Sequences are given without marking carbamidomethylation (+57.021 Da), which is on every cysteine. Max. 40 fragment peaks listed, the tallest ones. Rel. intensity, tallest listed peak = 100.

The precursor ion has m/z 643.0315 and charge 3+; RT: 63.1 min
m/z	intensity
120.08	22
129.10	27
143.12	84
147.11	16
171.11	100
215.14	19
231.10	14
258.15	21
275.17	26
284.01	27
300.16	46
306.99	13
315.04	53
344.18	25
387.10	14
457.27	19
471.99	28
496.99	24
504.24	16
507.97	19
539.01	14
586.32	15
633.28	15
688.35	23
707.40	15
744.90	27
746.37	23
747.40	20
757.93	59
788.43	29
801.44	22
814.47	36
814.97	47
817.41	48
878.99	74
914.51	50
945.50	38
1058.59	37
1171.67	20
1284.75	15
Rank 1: VAEITELILKALENDQK
Certainty: firm, 99%
Modifications: none
Calculated mass: 1926.0674 Da
Cleavages seen: 15 of 16
Organism: Homo sapiens
Precursor neutral mass: 1926.073 Da
Identified fragments: 129.10 = y1-H2O+ | 143.12 = a2+ | 147.11 = y1+ | 171.11 = b2+ | 215.14 = int IT | 231.10 = int TE | 258.15 = y2-NH3+ | 275.17 = y2+ | 300.16 = b3+ | 344.18 = int EIT | 457.27 = int ITEL | 504.24 = y4+ | 633.28 = y5+ | 707.40 = y12++ | 746.37 = y6+ | 757.93 = y13++ | 814.47 = y14++ | 814.97 = y14++ 13C | 817.41 = y7+ | 878.99 = y15++ | 914.51 = y16++ | 945.50 = y8+ | 1058.59 = y9+ | 1171.67 = y10+ | 1284.75 = y11+

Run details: The sample originates from Homo sapiens. The sample was digested using trypsin. Fragmentation was done with HCD.